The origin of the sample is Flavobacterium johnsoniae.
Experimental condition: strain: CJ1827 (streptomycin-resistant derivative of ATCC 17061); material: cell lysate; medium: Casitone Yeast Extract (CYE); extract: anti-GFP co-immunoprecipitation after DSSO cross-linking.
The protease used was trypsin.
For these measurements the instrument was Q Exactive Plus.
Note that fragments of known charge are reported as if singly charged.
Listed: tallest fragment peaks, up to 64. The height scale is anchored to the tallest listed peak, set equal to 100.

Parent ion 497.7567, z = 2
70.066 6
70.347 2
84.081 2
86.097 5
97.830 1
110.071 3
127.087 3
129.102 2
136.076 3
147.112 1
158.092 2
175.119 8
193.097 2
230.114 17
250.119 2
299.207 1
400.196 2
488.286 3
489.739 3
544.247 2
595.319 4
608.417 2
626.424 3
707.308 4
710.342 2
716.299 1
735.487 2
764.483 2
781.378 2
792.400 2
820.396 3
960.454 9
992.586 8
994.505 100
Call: [Carbamidomethyl]-RADGSYIR
Conf.: likely, 75%
Peak labels:
precursor 994.505
y1 175.119
immonium L/I 86.097
b6 707.308
y5 595.319
immonium Y 136.076
b7 820.396
b3 400.196
y6 710.342
a7 792.400
y7 781.378
y1-NH3 158.092
b5 544.247